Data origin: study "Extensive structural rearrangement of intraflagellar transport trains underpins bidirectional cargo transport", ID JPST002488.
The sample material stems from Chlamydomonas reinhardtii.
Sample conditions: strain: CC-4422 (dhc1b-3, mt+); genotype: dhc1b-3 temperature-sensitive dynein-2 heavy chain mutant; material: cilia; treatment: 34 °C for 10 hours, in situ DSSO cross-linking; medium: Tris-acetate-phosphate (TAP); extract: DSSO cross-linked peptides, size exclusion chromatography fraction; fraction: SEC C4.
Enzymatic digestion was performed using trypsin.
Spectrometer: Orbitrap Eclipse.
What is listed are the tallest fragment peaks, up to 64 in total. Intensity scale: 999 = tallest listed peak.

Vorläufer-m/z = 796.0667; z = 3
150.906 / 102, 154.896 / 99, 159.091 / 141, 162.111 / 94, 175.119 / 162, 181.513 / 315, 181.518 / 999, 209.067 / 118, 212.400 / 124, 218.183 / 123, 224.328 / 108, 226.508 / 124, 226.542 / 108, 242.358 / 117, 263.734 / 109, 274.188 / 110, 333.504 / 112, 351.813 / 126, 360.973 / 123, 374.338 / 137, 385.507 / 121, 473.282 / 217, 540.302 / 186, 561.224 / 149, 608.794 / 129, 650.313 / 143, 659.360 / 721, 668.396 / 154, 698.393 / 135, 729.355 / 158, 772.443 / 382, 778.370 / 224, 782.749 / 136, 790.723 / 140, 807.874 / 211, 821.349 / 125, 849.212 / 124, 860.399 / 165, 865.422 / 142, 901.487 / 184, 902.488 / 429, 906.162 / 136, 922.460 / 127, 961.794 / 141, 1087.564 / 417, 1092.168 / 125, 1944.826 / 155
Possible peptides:
#1 PTIDLKPSAESC[Carbamidomethyl]WELWQAVR	strong
Modified residues: carbamidomethylation on C12
Formula: C107H164N28O32S
Monoisotopic mass: 2385.1787 Da
Precursor mass error: -0.2 ppm
Explained intensity: 34%
Backbone bonds with an ion: 9 of 19
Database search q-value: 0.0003
Protein: hydroxyethylthiazole kinase (THI10p, A8HY76)
Measured neutral mass: 2385.178 Da
Stretches of unproven order: P1-L5, P7-C12, Q17-A18
Matched peaks: 159.091 (immonium W), 175.119 (y1), 274.188 (y2), 473.282 (y4), 540.302 (b5), 650.313 (b12 2+), 659.360 (y5), 668.396 (b6), 772.443 (y6), 807.874 (b14 2+), 901.487 (y7), 1087.564 (y8)